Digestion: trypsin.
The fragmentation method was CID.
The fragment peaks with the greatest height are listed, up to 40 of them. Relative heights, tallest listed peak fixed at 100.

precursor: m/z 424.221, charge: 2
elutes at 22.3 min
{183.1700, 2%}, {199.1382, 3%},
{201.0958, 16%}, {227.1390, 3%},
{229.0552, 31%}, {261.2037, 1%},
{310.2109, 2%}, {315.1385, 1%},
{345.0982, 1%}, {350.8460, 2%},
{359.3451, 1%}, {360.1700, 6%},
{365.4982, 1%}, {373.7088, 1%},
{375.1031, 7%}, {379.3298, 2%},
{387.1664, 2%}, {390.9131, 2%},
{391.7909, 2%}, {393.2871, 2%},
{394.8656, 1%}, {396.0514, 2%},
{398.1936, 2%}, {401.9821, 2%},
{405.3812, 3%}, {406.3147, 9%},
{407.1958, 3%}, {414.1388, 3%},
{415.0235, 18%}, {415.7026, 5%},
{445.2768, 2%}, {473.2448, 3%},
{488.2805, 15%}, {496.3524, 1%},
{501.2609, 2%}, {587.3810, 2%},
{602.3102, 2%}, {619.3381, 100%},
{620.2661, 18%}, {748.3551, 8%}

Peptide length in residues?
A total of 7 residues.

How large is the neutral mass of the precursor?
(m/z − 1.00728) × 2 = 846.427 Da.

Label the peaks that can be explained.
488.2805: y4, 619.3381: y5 +M, 748.3551: y6 +E, 360.1700: b3 +VEM, 473.2448: b4 +L, 602.3102: y5-17, 415.7026: prec-17^2

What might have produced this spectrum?
VEMLNNK
Match confidence: strong

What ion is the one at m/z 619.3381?
m/z 619.3381 is identified as y5, representing the last 5 residues (MLNNK), charge 1+.